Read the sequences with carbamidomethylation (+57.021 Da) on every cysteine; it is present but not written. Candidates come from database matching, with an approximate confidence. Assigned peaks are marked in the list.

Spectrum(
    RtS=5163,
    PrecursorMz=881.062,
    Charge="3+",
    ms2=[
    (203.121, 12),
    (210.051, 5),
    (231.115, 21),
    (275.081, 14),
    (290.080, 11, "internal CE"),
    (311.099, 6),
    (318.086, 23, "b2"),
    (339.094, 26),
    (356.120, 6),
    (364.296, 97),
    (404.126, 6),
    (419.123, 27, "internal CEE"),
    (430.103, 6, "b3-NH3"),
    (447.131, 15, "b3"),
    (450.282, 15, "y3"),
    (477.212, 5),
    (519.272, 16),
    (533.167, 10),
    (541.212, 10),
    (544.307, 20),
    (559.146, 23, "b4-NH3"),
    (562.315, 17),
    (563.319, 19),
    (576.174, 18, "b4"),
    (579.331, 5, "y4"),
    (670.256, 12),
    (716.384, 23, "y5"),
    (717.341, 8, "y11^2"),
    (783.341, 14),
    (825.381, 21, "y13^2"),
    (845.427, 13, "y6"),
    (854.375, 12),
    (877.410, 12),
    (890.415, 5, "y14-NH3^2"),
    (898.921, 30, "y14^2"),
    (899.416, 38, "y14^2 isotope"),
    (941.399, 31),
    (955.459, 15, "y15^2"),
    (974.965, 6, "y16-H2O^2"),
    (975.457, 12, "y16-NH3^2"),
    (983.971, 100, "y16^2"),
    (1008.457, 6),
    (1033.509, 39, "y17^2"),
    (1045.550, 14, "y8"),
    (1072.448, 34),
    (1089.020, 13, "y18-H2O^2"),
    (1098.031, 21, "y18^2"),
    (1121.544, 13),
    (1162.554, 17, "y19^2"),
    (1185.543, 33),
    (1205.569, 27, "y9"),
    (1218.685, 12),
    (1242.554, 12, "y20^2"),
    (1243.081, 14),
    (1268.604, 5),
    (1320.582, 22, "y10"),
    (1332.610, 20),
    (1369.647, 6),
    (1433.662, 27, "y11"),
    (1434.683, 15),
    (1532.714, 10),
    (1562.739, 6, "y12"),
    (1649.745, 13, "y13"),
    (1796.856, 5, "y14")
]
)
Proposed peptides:
  [+43.0058]-NCEEVGLFSELDCSLEHEFRK (prob. 99%)
Modified residues: carbamylation on the N-terminus
Elemental formula: C111H169N31O40S2
Calculated monoisotopic mass: 2640.1585 Da
Explained intensity: 54%
Bond coverage: 17 of 20
From protein: Cyclic AMP-responsive element-binding protein 5 (CREB5, Q02930)
Position in protein: 68-88
Neutral mass: 2640.164 Da

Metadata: The sample was prepared from Homo sapiens. Proteins were proteolysed with trypsin. Fragment ions were generated by HCD.